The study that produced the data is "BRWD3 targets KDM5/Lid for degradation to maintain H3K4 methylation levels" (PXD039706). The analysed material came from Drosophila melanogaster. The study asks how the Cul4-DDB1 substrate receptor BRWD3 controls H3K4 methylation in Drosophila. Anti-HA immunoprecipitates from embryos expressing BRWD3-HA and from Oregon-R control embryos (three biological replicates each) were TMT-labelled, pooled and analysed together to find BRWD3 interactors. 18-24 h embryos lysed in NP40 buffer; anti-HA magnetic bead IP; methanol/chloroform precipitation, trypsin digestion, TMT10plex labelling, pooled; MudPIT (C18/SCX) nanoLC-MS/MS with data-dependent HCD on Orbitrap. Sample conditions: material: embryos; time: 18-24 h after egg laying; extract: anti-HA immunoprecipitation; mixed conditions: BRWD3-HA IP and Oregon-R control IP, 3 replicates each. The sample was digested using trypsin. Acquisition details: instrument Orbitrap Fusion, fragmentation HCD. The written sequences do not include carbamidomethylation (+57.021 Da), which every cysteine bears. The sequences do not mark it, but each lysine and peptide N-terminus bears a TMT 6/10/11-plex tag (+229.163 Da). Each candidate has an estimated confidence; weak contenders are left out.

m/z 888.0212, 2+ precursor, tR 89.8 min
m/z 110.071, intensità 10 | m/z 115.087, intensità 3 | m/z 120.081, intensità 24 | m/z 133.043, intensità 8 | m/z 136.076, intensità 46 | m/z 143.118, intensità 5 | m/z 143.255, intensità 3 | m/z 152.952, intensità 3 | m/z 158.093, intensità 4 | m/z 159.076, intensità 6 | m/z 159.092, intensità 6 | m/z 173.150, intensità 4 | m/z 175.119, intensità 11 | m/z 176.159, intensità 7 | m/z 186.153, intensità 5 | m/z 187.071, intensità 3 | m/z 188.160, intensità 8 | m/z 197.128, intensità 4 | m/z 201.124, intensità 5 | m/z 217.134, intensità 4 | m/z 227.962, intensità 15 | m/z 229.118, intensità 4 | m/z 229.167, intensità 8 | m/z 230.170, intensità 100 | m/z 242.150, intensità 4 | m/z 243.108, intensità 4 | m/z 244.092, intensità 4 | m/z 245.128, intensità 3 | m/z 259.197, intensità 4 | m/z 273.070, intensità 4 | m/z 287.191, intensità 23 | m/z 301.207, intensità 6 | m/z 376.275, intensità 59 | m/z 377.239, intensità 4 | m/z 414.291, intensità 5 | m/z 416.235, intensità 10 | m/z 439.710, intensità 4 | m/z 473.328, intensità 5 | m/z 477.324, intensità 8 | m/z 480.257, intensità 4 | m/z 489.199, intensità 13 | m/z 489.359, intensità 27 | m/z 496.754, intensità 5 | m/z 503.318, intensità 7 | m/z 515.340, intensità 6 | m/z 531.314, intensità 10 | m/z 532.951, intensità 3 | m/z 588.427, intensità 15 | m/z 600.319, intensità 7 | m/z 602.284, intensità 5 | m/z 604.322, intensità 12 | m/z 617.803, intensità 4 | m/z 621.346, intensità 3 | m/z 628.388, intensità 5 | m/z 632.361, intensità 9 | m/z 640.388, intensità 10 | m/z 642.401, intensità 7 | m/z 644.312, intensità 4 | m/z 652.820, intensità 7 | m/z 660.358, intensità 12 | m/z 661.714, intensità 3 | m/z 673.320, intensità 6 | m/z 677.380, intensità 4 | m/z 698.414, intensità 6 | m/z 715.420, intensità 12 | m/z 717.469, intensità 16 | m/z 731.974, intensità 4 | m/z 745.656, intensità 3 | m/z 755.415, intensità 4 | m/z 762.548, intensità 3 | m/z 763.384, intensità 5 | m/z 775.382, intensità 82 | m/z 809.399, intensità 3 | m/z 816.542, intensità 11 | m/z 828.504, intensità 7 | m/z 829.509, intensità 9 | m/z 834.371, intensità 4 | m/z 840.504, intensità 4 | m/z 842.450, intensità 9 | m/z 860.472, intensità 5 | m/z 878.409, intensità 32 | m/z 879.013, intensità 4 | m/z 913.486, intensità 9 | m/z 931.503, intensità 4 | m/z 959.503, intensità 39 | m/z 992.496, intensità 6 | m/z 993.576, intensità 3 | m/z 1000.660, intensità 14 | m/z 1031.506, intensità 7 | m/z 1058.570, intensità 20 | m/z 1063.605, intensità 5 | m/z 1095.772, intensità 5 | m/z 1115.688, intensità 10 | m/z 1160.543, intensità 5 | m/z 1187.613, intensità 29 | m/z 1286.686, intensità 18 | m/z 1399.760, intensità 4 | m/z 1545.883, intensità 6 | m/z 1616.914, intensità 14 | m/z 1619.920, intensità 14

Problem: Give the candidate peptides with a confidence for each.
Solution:
#1 GPFEDIAVEVIK [almost certain, 99%]

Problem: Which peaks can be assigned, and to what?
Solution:
| m/z | ion |
|---|---|
| 120.081 | immonium F |
| 230.170 | cleaved tag |
| 259.197 | a1 |
| 287.191 | b1 |
| 376.275 | y1 |
| 489.199 | internal PFED |
| 489.359 | y2 |
| 503.318 | a3 |
| 531.314 | b3 |
| 588.427 | y3 |
| 602.284 | internal PFEDI |
| 632.361 | a4 |
| 660.358 | b4 |
| 673.320 | internal PFEDIA |
| 717.469 | y4 |
| 775.382 | b5 |
| 816.542 | y5 |
| 879.013 | prec-H2O^2 |
| 931.503 | a7 |
| 959.503 | b7 |
| 1000.660 | y7 |
| 1058.570 | b8 |
| 1115.688 | y8 |
| 1187.613 | b9 |
| 1286.686 | b10 |
| 1399.760 | b11 |

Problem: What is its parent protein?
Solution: Drosophila retrotransposon 412 genome (ORF2, A2NU64), residues 204 to 215.

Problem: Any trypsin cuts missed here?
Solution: No site was missed.

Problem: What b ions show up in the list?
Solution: b1, b3, b4, b5, b7, b8, b9, b10 and b11.